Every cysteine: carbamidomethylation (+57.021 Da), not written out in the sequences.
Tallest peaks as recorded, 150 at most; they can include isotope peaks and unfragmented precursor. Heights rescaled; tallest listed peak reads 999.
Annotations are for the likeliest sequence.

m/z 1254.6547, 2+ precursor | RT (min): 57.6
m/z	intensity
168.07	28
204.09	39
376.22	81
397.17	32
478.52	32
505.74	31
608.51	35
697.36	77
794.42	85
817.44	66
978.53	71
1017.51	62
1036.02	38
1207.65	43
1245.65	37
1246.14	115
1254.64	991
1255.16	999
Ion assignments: y4 = 376.22, y9 = 817.44, y11 = 1017.51, y22 2+ = 1036.02, b7 = 697.36, b8 = 794.42, b10 = 978.53, b12 = 1207.65, precursor-H2O 2+ = 1245.65, precursor-NH3 2+ = 1246.14
Likeliest peptide: SPRPTSAPAITQGQVAEGGVLDASAK (prob. 0.90)
Modifications: none; Chemical formula: C106H178N32O38; Calculated mass: 2507.2980 Da; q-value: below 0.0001; Protein: Protein 4.1 (EPB41, P11171); Residues: 555-580; Species: Homo sapiens; Observed mass: 2507.295 Da

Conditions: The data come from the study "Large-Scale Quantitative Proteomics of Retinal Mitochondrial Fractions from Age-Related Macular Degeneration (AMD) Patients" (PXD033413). The sample is from Homo sapiens. Protein digestion was performed with trypsin. Instrument: Orbitrap Fusion Lumos.